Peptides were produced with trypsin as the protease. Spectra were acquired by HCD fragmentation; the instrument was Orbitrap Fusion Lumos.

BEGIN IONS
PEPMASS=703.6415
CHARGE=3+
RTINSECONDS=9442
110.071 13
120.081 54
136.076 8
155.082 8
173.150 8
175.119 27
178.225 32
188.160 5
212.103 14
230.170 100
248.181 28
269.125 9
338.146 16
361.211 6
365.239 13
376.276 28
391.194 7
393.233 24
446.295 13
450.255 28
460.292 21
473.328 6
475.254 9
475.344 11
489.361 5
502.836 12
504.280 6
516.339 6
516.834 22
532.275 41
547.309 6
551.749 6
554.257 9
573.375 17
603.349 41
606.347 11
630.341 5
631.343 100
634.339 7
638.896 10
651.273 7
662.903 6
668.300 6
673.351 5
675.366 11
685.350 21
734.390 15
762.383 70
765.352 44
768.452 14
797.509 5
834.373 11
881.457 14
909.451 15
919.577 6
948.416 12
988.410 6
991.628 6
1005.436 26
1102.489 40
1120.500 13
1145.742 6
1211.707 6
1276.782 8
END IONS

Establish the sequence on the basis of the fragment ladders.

The precursor's neutral mass is 2107.903 Da, given m/z 703.6415 and charge 3+.

y series, read from the C-terminus, beginning at water plus a proton (19.018):
y1 175.119: +156.101 = R
y3 391.194: +216.075 = a gap (could be D + T, or E + S, in either order)
y4 554.257: +163.063 = Y
y5 668.300: +114.043 = N
y6 765.352: +97.052 = P
End of the y ladder to MH+: 1343.56 = an unresolved gap

Stepping through the b ions from the N-terminus, beginning from a proton (1.007):
b1 361.211: +360.204 = M with the terminal +229.16
b2 475.254: +114.043 = N
b3 532.275: +57.021 = G
b4 631.343: +99.068 = V
b5 762.383: +131.040 = M
b6 909.451: +147.068 = F

Given the precursor mass, the b ion at 909.451 and the y ion at 765.352 break bonds that are 435.11 apart: an unresolved gap

The steps fix [TMT6plex]-MNGVMF<gap 435.11>PNY<gap 216.075>R, where a mass stands for residues that they leave open.

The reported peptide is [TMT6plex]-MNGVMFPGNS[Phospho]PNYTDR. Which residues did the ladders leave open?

435.11: PGNS[Phospho], 435.116 by calculation
216.075: TD, 216.075 by calculation
The whole peptide comes to 2107.906 Da, against 2107.903 measured.

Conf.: 0.99
Marked peaks: 120.081 -> F immonium | 136.076 -> Y immonium | 155.082 -> PG internal | 175.119 -> y1 | 212.103 -> PN internal | 230.170 -> tag ion | 269.125 -> PGN internal | 361.211 -> b1 | 391.194 -> y3 | 475.254 -> b2 | 504.280 -> a3 | 532.275 -> b3 | 551.749 -> y10-H3PO4²⁺ | 554.257 -> y4 | 603.349 -> a4 | 631.343 -> b4 | 651.273 -> y5-NH3 | 668.300 -> y5 | 734.390 -> a5 | 762.383 -> b5 | 765.352 -> y6 | 834.373 -> y7-H3PO4 | 881.457 -> a6 | 909.451 -> b6 | 948.416 -> y8-H3PO4 | 1005.436 -> y9-H3PO4 | 1102.489 -> y10-H3PO4